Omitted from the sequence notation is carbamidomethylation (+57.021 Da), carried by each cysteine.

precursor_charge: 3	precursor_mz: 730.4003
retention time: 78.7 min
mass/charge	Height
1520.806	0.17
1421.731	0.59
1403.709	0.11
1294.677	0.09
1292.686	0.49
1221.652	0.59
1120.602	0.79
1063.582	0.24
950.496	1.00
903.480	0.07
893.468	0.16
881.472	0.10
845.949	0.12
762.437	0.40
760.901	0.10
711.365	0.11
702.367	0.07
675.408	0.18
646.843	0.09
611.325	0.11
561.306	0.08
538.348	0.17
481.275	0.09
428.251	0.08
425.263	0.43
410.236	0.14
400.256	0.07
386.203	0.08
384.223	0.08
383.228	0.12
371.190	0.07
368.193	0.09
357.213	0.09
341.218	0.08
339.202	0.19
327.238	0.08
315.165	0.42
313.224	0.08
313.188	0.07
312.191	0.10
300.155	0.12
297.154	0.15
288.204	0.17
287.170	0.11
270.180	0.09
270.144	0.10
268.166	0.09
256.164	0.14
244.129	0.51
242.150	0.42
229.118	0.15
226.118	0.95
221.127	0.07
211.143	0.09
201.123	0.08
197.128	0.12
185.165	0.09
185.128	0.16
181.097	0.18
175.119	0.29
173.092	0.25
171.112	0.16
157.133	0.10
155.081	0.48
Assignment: ATAALAGLVEATGLGMSHIHLR
Conf.: 0.99
Formula: C95H161N29O28S | Precursor mass error: +0.2 ppm | Share of listed intensity explained: 86% | From protein: Phosphoenolpyruvate carboxylase (SAMN04488557_3110, A0A1I7NRU6) | Neutral mass: 2188.179 Da | Residues whose order the peaks leave open: A1-T2, G7-L8
Peak assignments:
b2-H2O	155.081
internal AL-CO	157.133
internal GL	171.112
b2	173.092
y1	175.119
internal AL	185.128
internal VE-CO	201.123
b3-H2O	226.118
internal VE	229.118
internal LAG	242.150
b3	244.129
internal AAL	256.164
internal GLV	270.180
a4	287.170
y2	288.204
b4-H2O	297.154
internal VEA	300.155
internal ALAG	313.188
b4	315.165
internal AGLV	341.218
internal TAAL	357.213
a5	400.256
b5-H2O	410.236
y3	425.263
b5	428.251
b6-H2O	481.275
y4	538.348
y11^2	611.325
y12^2	646.843
y5	675.408
y13-H2O^2	702.367
y13^2	711.365
y14^2	760.901
y6	762.437
y16^2	845.949
y17^2	881.472
y7	893.468
y8	950.496
y9	1063.582
y10	1120.602
y11	1221.652
y12	1292.686
y13-H2O	1403.709
y13	1421.731
y14	1520.806

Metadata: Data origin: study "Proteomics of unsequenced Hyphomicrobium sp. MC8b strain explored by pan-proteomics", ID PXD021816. Organism(s): Hyphomicrobium sp. MC8b. Conditions of this sample: strain: MC8b; material: cells; medium: mineral minimal medium; time: exponential phase; genome: PRJEB40967. The peptides result from digestion with trypsin. Data acquired on Q Exactive HF.